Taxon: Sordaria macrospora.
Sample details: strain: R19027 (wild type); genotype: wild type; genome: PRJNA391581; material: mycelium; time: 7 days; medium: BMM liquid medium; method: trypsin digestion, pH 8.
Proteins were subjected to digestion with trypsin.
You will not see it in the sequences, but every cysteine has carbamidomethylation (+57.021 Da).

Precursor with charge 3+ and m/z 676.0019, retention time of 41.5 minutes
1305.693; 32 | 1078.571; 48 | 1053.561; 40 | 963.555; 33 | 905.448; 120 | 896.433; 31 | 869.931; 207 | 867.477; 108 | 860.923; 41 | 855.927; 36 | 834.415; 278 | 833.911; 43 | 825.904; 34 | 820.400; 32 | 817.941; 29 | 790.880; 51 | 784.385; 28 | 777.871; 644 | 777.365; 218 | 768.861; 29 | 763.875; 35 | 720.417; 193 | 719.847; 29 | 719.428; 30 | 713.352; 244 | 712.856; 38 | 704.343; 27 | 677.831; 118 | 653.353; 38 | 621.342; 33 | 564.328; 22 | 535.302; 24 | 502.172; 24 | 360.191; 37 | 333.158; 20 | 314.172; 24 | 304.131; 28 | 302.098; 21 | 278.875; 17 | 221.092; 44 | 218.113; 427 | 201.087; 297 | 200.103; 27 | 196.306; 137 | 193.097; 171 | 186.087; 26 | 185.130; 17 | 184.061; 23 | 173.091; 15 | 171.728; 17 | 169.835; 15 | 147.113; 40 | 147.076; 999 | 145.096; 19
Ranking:
1. GKHGQLVFGQDGEAEIAAAQ: strong, 90%
Mods: none
Chemical formula: C87H136N26O30
Theoretical neutral mass: 2024.9916 Da
Error: -3.8 ppm
Matched intensity: 50%
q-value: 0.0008
Protein's organism: Sordaria macrospora
Measured neutral mass: 2024.984 Da
Fragment ions:
147.076	y1
218.113	y2
360.191	y4
621.342	b6
720.417	b7
867.477	b8
712.856	b14++
777.365	b15++
833.911	b16++
200.103	y2-H2O
201.087	y2-NH3
784.385	y8-H2O
704.343	b14-NH3++
768.861	b15-NH3++
860.923	b17-NH3++
896.433	b18-NH3++
186.087	internal GQ
302.098	internal DGE
314.172	internal AEI
333.158	internal FGQ